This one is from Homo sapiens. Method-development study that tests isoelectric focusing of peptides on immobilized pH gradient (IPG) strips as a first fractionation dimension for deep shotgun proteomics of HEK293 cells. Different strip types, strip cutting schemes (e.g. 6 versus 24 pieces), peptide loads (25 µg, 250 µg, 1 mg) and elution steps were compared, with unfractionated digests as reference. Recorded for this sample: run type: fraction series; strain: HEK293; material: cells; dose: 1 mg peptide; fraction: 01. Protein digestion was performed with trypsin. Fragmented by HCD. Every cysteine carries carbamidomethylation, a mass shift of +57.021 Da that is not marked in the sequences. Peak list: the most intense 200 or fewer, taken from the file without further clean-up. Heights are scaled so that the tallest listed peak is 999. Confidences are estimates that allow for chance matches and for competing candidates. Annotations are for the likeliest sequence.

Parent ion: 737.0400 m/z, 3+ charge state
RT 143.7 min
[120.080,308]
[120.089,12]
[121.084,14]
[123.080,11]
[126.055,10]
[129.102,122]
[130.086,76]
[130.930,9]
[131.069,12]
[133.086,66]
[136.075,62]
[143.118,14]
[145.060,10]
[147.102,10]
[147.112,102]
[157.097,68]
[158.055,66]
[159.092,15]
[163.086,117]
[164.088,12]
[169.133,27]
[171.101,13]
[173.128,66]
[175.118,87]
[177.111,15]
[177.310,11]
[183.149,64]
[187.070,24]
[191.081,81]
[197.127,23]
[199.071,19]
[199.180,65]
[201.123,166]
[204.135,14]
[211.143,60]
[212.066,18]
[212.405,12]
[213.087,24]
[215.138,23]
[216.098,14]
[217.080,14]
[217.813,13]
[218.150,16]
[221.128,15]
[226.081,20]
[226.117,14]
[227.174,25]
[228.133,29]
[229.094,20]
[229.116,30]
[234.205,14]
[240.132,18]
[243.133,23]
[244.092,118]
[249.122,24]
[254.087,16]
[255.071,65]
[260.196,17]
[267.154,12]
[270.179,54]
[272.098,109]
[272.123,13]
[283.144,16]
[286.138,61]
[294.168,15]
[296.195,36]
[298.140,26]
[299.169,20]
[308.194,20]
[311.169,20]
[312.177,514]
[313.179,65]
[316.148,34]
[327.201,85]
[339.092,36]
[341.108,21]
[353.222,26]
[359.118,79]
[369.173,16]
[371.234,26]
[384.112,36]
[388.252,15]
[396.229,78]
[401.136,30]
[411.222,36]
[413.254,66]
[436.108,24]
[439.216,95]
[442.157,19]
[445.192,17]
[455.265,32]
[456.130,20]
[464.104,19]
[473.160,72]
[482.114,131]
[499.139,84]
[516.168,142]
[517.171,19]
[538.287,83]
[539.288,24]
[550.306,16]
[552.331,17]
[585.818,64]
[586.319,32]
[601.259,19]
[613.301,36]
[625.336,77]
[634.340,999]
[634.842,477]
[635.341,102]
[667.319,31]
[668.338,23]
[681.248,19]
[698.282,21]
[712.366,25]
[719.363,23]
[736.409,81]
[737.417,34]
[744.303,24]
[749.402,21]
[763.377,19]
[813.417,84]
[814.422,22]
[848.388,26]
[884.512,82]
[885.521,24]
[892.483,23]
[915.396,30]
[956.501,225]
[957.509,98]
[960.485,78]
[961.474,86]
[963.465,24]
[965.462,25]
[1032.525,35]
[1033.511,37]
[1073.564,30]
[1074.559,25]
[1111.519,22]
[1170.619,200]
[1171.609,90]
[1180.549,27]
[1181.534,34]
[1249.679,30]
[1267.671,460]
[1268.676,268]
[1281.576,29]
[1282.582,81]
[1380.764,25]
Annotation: 120.080 [immonium F]; 121.084 [immonium F+i]; 158.055 [b1]; 173.128 [int IS-CO]; 175.118 [y1]; 183.149 [int IP-CO]; 199.180 [int II-CO]; 201.123 [int IS]; 211.143 [int IP]; 216.098 [int NE-CO]; 221.128 [int FT-CO]; 226.081 [int NE-H2O]; 227.174 [int II]; 229.116 [int DI]; 244.092 [int NE]; 249.122 [int FT]; 254.087 [b2-H2O]; 255.071 [b2-NH3]; 272.098 [b2]; 294.168 [y2-H2O]; 298.140 [int DIS-H2O]; 308.194 [int IPP]; 312.177 [y2]; 313.179 [y2+i]; 316.148 [int DIS]; 341.108 [int NED-H2O]; 359.118 [int NED]; 384.112 [b3-NH3]; 401.136 [b3]; 445.192 [int EDIS]; 455.265 [int PPLF]; 499.139 [b4-NH3]; 516.168 [b4]; 517.171 [b4+i]; 585.818 [y10^2]; 586.319 [y10^2+i]; 613.301 [y5]; 625.336 [y11-H2O^2]; 634.340 [y11^2]; 634.842 [y11^2+i]; 635.341 [y11^2+2i]; 712.366 [y6]; 813.417 [y7]; 814.422 [y7+i]; 960.485 [y8]; 1073.564 [y9]; 1074.559 [y9+i]; 1170.619 [y10]; 1267.671 [y11]; 1268.676 [y11+i]; 1380.764 [y12]
Plausible peptides:
- (carb)-NNEDISIIPPLFTVSVDHR, 99%
Modified residues: carbamylation on the N-terminus
Formula: C97H153N27O32
Precursor mass error: -8.7 ppm
Explained intensity: 60%
Protein match: Translocon-associated protein subunit delta (SSR4, P51571)
Protein positions: 121-139
Taxon: Homo sapiens